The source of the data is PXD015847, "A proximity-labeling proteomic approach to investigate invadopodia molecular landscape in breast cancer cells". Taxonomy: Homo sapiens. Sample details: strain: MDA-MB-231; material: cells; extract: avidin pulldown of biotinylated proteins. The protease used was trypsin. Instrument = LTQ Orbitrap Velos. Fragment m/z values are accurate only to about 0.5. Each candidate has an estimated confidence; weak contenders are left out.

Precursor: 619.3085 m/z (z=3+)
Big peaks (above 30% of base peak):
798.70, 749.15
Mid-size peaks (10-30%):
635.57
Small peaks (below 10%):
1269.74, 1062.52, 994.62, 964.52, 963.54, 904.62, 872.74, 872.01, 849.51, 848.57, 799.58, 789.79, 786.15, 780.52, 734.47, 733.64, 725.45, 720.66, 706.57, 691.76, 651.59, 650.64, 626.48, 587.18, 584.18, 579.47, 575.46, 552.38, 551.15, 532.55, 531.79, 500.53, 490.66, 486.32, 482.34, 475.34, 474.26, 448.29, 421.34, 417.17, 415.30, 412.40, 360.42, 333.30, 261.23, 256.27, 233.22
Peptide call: IFVGGIPHNC[Carbamidomethyl]GETE[Carbamidomethyl]LR (confidence 0.45); IFVGGIPHNC[Carbamidomethyl]GE[Carbamidomethyl]TELR (confidence 0.15); IFVGGIPH[Carbamidomethyl]NC[Carbamidomethyl]GETELR (confidence 0.10); other (confidence 0.30)
The fragments leave the site open.
Neutral mass: 1854.904 Da
Explained peaks for the leading candidate: 798.70: y14++ | 749.15: y13++ | 635.57: y10++ | 720.66: y12++ | 261.23: b2 | 233.22: a2 | 626.48: y10-H2O++ | 872.01: y15++ | 575.46: y4